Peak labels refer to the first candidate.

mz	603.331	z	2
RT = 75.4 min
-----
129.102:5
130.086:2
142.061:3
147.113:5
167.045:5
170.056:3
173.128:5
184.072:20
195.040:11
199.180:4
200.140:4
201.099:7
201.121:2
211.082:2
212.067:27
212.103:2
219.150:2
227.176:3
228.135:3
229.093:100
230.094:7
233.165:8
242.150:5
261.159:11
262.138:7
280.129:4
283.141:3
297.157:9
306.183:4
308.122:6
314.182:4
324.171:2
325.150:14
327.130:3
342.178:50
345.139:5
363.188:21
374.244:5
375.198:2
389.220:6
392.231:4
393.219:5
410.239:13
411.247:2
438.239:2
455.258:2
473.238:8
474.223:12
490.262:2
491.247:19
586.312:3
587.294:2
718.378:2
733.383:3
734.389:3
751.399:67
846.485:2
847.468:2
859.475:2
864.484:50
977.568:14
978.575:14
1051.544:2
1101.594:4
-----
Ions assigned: {"147.113": "y_1 +K", "262.138": "y_2 +D", "363.188": "y_3 +T", "491.247": "y_4 +Q", "751.399": "y_6 +FI", "864.484": "y_7 +I", "977.568": "y_8 +L", "229.093": "b_2 +NN", "342.178": "b_3 +L", "455.258": "b_4 +I", "129.102": "y_1-H2O", "130.086": "y_1-NH3", "473.238": "y_4-H2O", "474.223": "y_4-NH3", "733.383": "y_6-H2O", "211.082": "b_2-H2O", "212.067": "b_2-NH3", "324.171": "b_3-H2O", "325.150": "b_3-NH3", "438.239": "b_4-NH3", "201.099": "a_2", "314.182": "a_3", "199.180": "internal LI-CO", "200.140": "internal NL-CO", "227.176": "internal LI", "228.135": "internal NL", "233.165": "internal IF-CO", "242.150": "internal IQ", "261.159": "internal IF", "327.130": "internal QTD-H2O", "345.139": "internal QTD", "374.244": "internal LIF", "389.220": "internal FIQ", "978.575": "y_8 M+1"}
Suggested sequence: NNLIFIQTDK (99%)
Elemental formula: C54H88N14O17; Theoretical neutral mass: 1204.6452 Da; Intensity explained: 79%; Bonds covered: 7 of 9; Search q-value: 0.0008; Protein match: TEP1-F (RvY_13322, A0A1D1VMF5); Position in protein: 165-174; Species: Ramazzottius varieornatus; Measured neutral mass: 1204.647 Da

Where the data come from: Species listed for the study: Ramazzottius varieornatus and Hypsibius exemplaris. Conditions of this sample: material: storage cells; treatment: starved 48 h. Digestion protease: trypsin. The peptide ions were fragmented by HCD; the mass spectrometer was Orbitrap Exploris 480.